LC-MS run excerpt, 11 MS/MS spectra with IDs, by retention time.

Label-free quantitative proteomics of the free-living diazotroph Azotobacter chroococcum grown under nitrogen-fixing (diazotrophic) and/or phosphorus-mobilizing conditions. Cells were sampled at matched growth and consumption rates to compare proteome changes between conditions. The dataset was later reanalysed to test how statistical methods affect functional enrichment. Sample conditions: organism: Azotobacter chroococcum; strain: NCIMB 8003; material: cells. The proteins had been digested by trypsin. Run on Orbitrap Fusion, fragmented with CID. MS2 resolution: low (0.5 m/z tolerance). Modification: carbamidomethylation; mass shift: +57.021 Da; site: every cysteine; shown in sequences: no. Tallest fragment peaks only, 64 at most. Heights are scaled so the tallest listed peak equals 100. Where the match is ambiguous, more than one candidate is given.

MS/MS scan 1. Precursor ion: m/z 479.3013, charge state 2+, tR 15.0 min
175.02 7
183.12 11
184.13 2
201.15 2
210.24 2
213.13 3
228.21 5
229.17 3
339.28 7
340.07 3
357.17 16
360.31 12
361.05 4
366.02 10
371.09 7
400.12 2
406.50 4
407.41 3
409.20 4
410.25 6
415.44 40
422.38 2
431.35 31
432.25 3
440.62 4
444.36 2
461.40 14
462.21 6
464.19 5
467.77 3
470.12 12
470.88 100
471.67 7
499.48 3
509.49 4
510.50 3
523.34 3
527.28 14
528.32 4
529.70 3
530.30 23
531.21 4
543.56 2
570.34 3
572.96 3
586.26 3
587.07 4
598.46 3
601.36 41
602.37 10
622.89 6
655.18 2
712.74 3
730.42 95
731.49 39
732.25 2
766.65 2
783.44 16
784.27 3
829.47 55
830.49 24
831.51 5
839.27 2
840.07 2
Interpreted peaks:
y1+ +R 175.02
y3+ +GK 360.31
y4+ +A 431.35
y5+ +V 530.30
y6+ +A 601.36
y7+ +E 730.42
y7++ 366.02
y8+ +V 829.47
y8++ 415.44
b2+ +KV 228.21
b3+ +E 357.17
b5+ +AV 527.28
b6+ +A 598.46
b8+ +GK 783.44
b3-H2O+ 339.28
b4-H2O+ 410.25
a6+ 570.34
p-H2O++ 470.12
y4+ isotope 432.25
b5+ isotope 528.32
y5+ isotope 531.21
y6+ isotope 602.37
y7+ isotope 731.49
b8+ isotope 784.27
y8+ isotope 830.49
Putative peptide: KVEAVAGKR - almost certain, 99%

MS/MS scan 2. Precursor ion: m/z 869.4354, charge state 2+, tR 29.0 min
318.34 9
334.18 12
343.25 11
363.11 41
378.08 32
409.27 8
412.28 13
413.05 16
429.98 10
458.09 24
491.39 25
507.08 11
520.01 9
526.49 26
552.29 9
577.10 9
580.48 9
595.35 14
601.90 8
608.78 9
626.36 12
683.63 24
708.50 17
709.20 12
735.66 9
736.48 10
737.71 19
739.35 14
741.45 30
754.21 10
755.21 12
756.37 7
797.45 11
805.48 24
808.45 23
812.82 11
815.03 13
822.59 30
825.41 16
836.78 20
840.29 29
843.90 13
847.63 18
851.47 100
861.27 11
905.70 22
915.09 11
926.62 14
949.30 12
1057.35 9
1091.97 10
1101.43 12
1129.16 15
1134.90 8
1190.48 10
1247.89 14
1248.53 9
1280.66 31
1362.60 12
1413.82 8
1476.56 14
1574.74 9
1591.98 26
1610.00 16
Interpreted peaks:
y4+ 378.08
y5+ +I 491.39
y13+ 1280.66
b4+ 458.09
b6+ +PQ 683.63
b9+ +ADG 926.62
b16+ 1591.98
y7-NH3+ 708.50
b7-H2O+ 736.48
b8-H2O+ 851.47
b16-NH3+ 1574.74
Putative peptide: TRAEPQADGSYAISGSK - almost certain, 98%

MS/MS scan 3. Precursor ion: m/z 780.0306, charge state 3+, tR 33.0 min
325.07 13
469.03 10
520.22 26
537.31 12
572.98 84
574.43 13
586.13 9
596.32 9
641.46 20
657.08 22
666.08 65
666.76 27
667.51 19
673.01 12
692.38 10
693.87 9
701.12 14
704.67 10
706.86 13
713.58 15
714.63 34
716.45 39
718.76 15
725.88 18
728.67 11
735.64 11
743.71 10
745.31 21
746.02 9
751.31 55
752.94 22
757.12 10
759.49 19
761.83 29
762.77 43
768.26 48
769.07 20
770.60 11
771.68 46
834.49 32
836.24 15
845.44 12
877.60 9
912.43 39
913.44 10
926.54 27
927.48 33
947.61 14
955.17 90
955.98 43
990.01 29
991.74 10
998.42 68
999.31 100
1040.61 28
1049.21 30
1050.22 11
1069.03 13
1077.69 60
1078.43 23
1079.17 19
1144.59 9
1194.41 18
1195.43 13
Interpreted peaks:
y7+ 768.26
y10+ +GYR 1144.59
y10++ 572.98
y12++ +AD 666.08
y16++ 926.54
y18++ +SG 998.42
y19++ +T 1049.21
y20++ +G 1077.69
b12+ 1194.41
b4-H2O+ 325.07
y17++ or b18++ 955.17
y7+ isotope 769.07
b12+ isotope 1195.43
Putative peptide: SPGTSGYENDADGYRNHSAALR - highly likely, 90%

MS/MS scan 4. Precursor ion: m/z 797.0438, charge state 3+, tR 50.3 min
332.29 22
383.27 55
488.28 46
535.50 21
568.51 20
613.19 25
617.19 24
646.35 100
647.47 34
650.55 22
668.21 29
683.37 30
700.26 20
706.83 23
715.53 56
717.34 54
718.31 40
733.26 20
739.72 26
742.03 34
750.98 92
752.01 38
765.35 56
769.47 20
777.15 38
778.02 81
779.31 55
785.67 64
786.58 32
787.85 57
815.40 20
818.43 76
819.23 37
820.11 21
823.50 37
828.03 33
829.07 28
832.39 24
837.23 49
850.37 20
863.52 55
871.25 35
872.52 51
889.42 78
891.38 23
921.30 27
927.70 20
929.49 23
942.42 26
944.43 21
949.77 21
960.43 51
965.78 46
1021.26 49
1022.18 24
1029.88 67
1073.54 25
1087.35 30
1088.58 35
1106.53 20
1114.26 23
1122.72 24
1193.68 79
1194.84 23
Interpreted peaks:
y3+ +NAK 332.29
y6+ +NAE 646.35
y7+ +A 717.34
y8+ +T 818.43
y9+ +A 889.42
y10+ +A 960.43
y11+ +Q 1088.58
y21++ 1087.35
b13++ 715.53
b14++ +A 750.98
b16++ +AT 837.23
b17++ +A 872.52
b18++ +N 929.49
b20++ +AE 1029.88
y7-NH3+ 700.26
y10-H2O+ 942.42
y6+ isotope 647.47
y8+ isotope 819.23
Putative peptide: NTTHPADAQSFMQAATANAENAK - highly likely, 90%

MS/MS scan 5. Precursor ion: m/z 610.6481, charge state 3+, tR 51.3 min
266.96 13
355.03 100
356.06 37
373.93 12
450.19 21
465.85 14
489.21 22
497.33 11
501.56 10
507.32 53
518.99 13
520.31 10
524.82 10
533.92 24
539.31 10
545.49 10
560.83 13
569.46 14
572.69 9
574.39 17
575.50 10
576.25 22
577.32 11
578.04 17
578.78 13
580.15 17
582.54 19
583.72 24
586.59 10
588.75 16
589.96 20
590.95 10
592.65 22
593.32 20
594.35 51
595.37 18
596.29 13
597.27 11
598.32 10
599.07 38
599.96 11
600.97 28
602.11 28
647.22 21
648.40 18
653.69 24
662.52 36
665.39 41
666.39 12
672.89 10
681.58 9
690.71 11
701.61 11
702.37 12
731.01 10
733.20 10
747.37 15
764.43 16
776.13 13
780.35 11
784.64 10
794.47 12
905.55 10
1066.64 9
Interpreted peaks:
y4+ 450.19
y5+ +G 507.32
y6+ +S 594.35
y7+ +A 665.39
y8+ +V 764.43
b6+ 574.39
b10+ 1066.64
b10++ 533.92
b13++ +VAS 662.52
y8-NH3+ 747.37
y6+ isotope 595.37
y7+ isotope 666.39
Putative peptide: GKTSVTDFMVVASGTSSR - almost certain, 99%

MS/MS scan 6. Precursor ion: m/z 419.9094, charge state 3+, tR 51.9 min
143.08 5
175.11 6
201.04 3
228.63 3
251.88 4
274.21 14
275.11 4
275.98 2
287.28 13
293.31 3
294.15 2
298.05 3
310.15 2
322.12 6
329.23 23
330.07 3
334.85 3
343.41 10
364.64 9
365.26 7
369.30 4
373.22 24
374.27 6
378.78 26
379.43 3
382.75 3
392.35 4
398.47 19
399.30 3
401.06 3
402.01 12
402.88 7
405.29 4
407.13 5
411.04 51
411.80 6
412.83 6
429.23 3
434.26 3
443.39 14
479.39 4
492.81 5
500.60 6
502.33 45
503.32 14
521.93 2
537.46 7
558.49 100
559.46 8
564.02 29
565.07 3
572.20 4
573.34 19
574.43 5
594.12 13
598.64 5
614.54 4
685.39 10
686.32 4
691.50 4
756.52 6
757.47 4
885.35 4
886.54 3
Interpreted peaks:
y1+ +R 175.11
y2+ +V 274.21
y3+ +V 373.22
y4+ +E 502.33
y5+ +A 573.34
y5++ 287.28
y9++ 558.49
y10++ +A 594.12
b2+ +AA 143.08
b5+ +DKW 572.20
b6+ +L 685.39
b6++ 343.41
b7+ +A 756.52
b7++ 378.78
b8++ +E 443.39
y3+ isotope 374.27
y4+ isotope 503.32
y5+ isotope 574.43
b6+ isotope 686.32
b7+ isotope 757.47
Putative peptide: AADKWLAEVVR - almost certain, 99%

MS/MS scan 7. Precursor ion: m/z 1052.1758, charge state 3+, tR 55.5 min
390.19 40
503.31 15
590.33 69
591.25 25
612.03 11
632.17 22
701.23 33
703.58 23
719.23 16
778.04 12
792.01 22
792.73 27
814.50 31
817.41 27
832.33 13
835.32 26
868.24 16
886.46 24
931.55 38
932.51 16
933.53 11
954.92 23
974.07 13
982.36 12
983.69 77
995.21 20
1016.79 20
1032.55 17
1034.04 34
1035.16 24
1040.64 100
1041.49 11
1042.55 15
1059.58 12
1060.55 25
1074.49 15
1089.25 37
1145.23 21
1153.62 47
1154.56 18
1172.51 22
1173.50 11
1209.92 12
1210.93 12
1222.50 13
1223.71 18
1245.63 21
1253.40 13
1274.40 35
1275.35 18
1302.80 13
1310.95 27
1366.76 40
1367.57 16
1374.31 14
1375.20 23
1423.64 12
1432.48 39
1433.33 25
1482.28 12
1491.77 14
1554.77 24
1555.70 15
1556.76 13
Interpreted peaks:
y3+ +SQR 390.19
y4+ +L 503.31
y5+ +S 590.33
y7+ +NL 817.41
y8+ +N 931.55
y9+ +Q 1059.58
y10+ +Y 1222.50
y10++ 612.03
y12+ +GS 1366.76
y14+ +ST 1554.77
y14++ 778.04
y17++ +HTD 954.92
y19++ +VG 1032.55
y20++ +I 1089.25
y21++ +E 1153.62
y24++ +NSI 1310.95
y26++ +DQ 1432.48
y9-NH3+ 1042.55
y18-H2O++ 974.07
b6-NH3+ 719.23
b7-NH3+ 832.33
b9-NH3+ 1074.49
b10-H2O+ 1172.51
b14-H2O++ 792.01
b25-H2O++ 1374.31
y15++ or b15-H2O++ 835.32
y5+ isotope 591.25
y8+ isotope 932.51
b10-H2O+ isotope 1173.50
y12+ isotope 1367.57
y14+ isotope 1555.70
Putative peptide: QYDQNSIEIVGHTDSTGSYQNNLSLSQR - almost certain, 99%

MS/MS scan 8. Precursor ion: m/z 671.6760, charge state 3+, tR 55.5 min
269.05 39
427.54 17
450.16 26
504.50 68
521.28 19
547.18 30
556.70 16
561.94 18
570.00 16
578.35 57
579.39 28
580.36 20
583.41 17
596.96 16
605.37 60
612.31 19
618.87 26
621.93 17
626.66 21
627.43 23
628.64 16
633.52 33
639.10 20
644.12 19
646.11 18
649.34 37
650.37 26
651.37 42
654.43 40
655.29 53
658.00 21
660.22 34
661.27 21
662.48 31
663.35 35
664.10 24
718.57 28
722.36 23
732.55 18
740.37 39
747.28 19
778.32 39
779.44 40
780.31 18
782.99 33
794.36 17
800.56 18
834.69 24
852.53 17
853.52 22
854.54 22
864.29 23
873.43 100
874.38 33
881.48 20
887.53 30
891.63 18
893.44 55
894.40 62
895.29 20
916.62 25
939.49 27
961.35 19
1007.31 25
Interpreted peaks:
y3+ +FQR 450.16
y4+ +A 521.28
y5+ +G 578.35
y6+ +A 649.34
y7+ +E 778.32
y8+ +D 893.44
y16++ 873.43
b2+ +HM 269.05
b9++ 504.50
b13++ 718.57
y5+ isotope 579.39
Putative peptide: HMPDKAIDVIDEAGAFQR - highly likely, 90%

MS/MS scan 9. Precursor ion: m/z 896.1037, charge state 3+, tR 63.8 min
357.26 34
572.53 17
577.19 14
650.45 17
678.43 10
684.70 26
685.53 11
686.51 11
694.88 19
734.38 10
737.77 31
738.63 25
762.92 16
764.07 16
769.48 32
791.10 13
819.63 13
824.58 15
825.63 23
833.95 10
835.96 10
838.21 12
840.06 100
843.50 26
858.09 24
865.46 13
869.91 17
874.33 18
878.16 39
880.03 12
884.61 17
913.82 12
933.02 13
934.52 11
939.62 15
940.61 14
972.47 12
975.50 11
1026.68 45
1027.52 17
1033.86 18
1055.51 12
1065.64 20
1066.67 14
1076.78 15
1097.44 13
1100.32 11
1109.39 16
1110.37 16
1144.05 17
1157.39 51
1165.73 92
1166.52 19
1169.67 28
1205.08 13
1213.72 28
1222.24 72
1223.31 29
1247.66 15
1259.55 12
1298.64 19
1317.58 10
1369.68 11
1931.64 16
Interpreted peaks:
y3+ +LPK 357.26
y7+ 737.77
y8+ +S 824.58
y9+ +D 939.62
y11+ +DD 1169.67
y12+ +E 1298.64
y13+ +A 1369.68
b11+ 1317.58
b12++ +A 694.88
b15++ +EDD 874.33
b17++ +DS 975.50
b20++ +PGL 1109.39
b21++ +I 1165.73
b22++ +L 1222.24
b9+ or y20++ 1097.44
Putative peptide: ELLHEEMQSGYAEDDDSPGLILPK - highly likely, 90%

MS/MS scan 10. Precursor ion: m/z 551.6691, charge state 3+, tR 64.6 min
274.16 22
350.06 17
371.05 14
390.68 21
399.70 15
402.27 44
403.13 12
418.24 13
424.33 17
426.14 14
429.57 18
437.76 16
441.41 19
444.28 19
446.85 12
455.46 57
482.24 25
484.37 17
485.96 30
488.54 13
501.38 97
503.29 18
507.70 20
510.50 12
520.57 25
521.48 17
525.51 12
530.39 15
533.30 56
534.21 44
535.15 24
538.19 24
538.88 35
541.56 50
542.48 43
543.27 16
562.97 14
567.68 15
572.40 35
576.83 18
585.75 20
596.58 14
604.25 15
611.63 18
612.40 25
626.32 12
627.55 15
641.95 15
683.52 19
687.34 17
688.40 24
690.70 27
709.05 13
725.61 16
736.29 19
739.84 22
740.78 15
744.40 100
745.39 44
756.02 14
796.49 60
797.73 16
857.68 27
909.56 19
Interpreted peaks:
y2+ +VR 274.16
y3+ +Q 402.27
y4+ +V 501.38
y5+ +A 572.40
y6+ +D 687.34
y7+ +G 744.40
y8++ +L 429.57
y9++ +L 485.96
y12++ +LQA 641.95
b4+ 484.37
b5+ +Q 612.40
b6+ +A 683.52
b7+ +L 796.49
b8+ +L 909.56
b8++ 455.46
b10++ +GD 541.56
b12++ +AV 626.32
b13++ +Q 690.70
y3+ isotope 403.13
y7+ isotope 745.39
Putative peptide: LKELQALLGDAVQVR - almost certain, 99%

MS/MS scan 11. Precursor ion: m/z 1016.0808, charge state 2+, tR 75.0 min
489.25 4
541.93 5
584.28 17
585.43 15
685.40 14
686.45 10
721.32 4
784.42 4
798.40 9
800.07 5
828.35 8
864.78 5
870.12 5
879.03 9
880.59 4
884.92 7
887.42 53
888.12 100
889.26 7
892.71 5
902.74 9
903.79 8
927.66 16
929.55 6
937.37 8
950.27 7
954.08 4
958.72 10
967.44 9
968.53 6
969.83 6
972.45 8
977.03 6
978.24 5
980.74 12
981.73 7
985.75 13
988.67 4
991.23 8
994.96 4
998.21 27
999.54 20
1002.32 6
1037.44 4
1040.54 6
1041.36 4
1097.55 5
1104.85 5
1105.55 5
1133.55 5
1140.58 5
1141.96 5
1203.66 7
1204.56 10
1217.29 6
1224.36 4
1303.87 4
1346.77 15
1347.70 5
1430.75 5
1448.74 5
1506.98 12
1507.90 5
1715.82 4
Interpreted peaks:
y6+ 584.28
y7+ +T 685.40
y8+ +L 798.40
y9+ +E 927.66
y10+ +L 1040.54
y11+ +Y 1203.66
y14+ +GFV 1506.98
y17++ +PGL 887.42
b9+ 828.35
b13+ 1346.77
y10+ isotope 1041.36
b13+ isotope 1347.70
y14+ isotope 1507.90
Putative peptide: SAVPGLGFVYLELTPAVAAR - almost certain, 99%